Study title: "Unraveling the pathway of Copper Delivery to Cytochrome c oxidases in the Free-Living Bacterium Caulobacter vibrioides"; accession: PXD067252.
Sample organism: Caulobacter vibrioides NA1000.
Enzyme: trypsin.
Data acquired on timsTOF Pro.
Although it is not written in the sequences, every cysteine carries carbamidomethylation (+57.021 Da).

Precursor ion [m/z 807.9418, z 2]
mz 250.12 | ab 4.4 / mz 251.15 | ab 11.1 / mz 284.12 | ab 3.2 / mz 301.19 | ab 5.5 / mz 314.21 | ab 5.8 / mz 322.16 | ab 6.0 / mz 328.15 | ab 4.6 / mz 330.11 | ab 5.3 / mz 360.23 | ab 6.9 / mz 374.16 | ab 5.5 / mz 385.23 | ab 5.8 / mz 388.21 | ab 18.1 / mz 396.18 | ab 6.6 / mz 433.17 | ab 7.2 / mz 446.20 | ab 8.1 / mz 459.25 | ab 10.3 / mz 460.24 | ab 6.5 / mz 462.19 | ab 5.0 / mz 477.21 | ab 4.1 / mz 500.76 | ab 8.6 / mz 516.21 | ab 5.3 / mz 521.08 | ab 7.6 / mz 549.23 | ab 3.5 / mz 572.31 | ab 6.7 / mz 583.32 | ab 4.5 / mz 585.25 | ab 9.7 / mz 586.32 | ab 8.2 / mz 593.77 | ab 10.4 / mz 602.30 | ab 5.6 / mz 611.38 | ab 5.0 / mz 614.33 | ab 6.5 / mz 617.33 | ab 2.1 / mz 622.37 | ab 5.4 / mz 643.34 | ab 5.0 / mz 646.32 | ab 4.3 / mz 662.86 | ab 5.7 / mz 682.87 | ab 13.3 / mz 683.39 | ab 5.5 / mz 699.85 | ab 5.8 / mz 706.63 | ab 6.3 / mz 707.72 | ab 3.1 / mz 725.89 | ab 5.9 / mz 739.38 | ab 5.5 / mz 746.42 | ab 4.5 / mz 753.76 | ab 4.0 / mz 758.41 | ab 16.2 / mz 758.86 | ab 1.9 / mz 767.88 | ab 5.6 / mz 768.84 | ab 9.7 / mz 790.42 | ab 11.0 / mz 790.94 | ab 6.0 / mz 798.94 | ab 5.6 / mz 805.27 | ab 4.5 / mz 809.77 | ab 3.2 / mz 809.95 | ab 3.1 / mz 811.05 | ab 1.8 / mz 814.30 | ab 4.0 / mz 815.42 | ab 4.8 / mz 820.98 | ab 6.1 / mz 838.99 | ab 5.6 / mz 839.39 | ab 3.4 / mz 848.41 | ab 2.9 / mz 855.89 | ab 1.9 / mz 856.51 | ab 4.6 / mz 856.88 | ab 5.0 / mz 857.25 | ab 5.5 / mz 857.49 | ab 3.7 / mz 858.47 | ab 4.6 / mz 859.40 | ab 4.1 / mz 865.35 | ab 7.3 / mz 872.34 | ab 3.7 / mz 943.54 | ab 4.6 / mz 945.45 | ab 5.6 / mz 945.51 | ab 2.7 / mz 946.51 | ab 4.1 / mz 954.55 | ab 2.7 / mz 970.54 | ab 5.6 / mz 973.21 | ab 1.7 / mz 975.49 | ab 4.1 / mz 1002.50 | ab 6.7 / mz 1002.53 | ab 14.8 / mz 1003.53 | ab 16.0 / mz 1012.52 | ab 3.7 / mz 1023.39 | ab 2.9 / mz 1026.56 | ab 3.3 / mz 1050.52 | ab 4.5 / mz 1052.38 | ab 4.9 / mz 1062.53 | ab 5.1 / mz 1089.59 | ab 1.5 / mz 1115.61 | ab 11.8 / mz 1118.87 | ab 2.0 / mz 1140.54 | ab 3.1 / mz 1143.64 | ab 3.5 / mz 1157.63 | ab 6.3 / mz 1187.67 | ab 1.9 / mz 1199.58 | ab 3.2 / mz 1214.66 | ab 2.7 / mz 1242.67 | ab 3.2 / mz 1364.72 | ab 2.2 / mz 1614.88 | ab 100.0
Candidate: LHHAWLLTGPEGVGK
Confidence in the match: 99%
Share of listed intensity explained: 33%
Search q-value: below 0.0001
Taxon: Caulobacter vibrioides
Residues the ladder does not order: L1-H2, L7-T8, P10-E11, G12-K15
Marked peaks: 251.15 (b2), 360.23 (y4), 388.21 (b3), 459.25 (b4), 586.32 (y6), 614.33 (y12 2+), 643.34 (y7), 682.87 (y13 2+), 725.89 (b14-H2O 2+), 758.41 (b6), 798.94 (precursor-H2O 2+), 954.55 (b8-H2O), 970.54 (y10), 1364.72 (y13), 1614.88 (precursor)